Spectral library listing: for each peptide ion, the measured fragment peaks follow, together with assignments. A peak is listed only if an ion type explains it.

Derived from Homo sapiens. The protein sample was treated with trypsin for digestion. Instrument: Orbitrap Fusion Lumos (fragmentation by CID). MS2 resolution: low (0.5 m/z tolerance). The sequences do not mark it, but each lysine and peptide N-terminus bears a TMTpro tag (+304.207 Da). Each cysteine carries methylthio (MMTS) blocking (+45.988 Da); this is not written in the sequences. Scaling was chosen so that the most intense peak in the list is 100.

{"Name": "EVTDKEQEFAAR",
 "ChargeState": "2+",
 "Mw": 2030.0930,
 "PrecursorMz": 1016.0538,
 "mzs": [434.2, 464.4, 533.4, 642.3, 721.3, 749.4, 799.8, 850.4, 929.3, 1181.6, 1282.7, 1310.6, 1397.7, 1498.7, 1567.8],
 "intensities": [36, 25, 19, 93, 32, 99, 36, 15, 26, 15, 100, 35, 11, 17, 18],
 "assignment": ["b1", "y4", "b2", "y8++", "y6", "b4", "y11++", "y7", "b11++", "b5", "y8", "b6", "y9", "y10", "b8"]}
Probability correct: 99%

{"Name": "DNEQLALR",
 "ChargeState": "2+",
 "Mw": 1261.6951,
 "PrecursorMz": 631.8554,
 "mzs": [420.2, 600.4, 601.4, 623.0, 663.3, 791.4, 843.4, 844.5, 904.4, 975.6, 1088.5],
 "intensities": [28, 20, 7, 100, 11, 8, 34, 7, 9, 14, 11],
 "assignment": ["b1", "y5", "y5 13C", "prec-H2O++", "b3", "b4", "y7", "y7 13C", "b5", "b6", "b7"]}
Probability correct: 98%

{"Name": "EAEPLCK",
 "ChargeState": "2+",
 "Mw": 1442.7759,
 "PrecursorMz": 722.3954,
 "mzs": [434.1, 451.3, 505.3, 600.3, 606.3, 634.3, 635.3, 810.4, 811.3, 921.4, 939.4, 1010.5, 1011.6],
 "intensities": [26, 32, 24, 9, 7, 89, 15, 100, 11, 7, 9, 28, 6],
 "assignment": ["b1", "y1", "b2", "y2", "a3", "b3", "b3 13C", "y4", "y4 13C", "y5-H2O", "y5", "y6", "y6 13C"]}
Probability correct: 99%

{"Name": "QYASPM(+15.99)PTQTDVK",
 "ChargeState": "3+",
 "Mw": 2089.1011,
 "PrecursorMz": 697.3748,
 "mzs": [451.3, 452.3, 546.9, 548.4, 550.4, 598.7, 665.4, 667.3, 668.7, 712.4, 713.4, 754.4, 755.4, 766.4, 767.3, 770.8, 811.6, 820.6, 980.4, 998.4, 999.4],
 "intensities": [100, 18, 62, 11, 31, 15, 28, 33, 58, 15, 37, 48, 11, 27, 10, 16, 36, 61, 12, 58, 17],
 "assignment": ["y1", "y1 13C", "y7++", "b7++", "y2", "b8++", "y3", "b3", "y9++", "y10++", "b10++", "b4", "b4 13C", "y4", "y4 13C", "b11++", "b12-H2O++", "b12++", "b6-H2O", "b6", "b6 13C"]}
Probability correct: 99%

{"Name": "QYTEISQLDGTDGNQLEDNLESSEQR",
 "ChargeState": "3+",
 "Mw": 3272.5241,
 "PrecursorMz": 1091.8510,
 "mzs": [432.2, 519.2, 606.3, 607.2, 735.3, 736.3, 826.4, 827.4, 848.4, 939.5, 940.5, 946.9, 962.5, 978.3, 1004.2, 1025.7, 1026.6, 1027.6, 1034.9, 1077.5, 1078.5, 1154.6, 1155.6, 1206.5, 1267.6, 1319.6, 1382.7, 1540.7, 1655.8, 1656.8],
 "intensities": [19, 28, 100, 49, 56, 30, 35, 23, 24, 95, 73, 55, 27, 58, 24, 20, 60, 22, 89, 53, 42, 43, 33, 52, 53, 33, 54, 20, 17, 18],
 "assignment": ["y3", "y4", "y5", "y5 13C", "y6", "y6 13C", "b4", "b4 13C", "y7", "b5", "b5 13C", "y17++", "y8", "b15++", "y18++", "b16-H2O++", "b6", "b6 13C", "b16++", "y9", "y9 13C", "b7", "b7 13C", "y10", "b8", "y11", "b9", "b11", "b12", "b12 13C"]}
Probability correct: 99%